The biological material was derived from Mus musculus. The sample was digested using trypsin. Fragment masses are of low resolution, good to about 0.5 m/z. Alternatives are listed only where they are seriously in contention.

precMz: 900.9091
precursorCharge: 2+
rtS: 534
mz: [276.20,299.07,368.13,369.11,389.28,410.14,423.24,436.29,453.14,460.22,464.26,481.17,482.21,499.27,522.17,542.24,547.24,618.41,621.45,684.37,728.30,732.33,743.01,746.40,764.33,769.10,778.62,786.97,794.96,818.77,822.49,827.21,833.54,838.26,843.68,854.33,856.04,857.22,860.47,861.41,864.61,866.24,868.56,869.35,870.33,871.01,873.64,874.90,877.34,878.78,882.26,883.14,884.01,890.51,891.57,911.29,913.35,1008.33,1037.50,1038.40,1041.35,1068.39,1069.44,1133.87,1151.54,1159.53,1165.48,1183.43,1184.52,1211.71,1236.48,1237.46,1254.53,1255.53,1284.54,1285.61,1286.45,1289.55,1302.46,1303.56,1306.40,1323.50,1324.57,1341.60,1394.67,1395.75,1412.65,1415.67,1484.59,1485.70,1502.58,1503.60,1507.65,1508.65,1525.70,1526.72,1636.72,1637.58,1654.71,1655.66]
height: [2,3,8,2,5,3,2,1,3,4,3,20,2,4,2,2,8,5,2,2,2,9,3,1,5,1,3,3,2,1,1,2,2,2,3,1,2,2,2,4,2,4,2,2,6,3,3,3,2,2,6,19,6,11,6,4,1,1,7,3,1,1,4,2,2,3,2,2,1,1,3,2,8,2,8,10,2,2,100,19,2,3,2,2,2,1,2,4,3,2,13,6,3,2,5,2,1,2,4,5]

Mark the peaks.
299.07 [b3]; 368.13 [b4-18]; 389.28 [y3]; 460.22 [y4]; 481.17 [b5-18]; 499.27 [b5]; 547.24 [y5]; 618.41 [y6]; 732.33 [y7]; 764.33 [b7]; 890.51 [y9]; 891.57 [y9+i]; 911.29 [b8]; 1037.50 [y10]; 1038.40 [y10+i]; 1069.44 [b10]; 1183.43 [b11]; 1184.52 [b11+i]; 1236.48 [b12-18]; 1254.53 [b12]; 1255.53 [b12+i]; 1284.54 [y12-18]; 1285.61 [y12-17]; 1286.45 [y12-17+i]; 1302.46 [y12]; 1303.56 [y12+i]; 1323.50 [b13-18]; 1394.67 [b14-18]; 1395.75 [b14-18+i]; 1415.67 [y13]; 1484.59 [y14-18]; 1502.58 [y14]; 1503.60 [y14+i]; 1507.65 [b15-18]; 1525.70 [b15]; 1526.72 [b15+i]; 1654.71 [b16]; 1655.66 [b16+i]

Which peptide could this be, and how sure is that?
NIASIC[+47.9847]NM[+15.9949]GTNASALEK
Reliability: good, 90%

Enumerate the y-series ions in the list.
y3, y4, y5, y6, y7, y9, y10, y12, y13 and y14.

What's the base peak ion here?
Ion: y12. m/z: 1302.46. Corresponds to the last 12 residues (CNMGTNASALEK), charge 1+.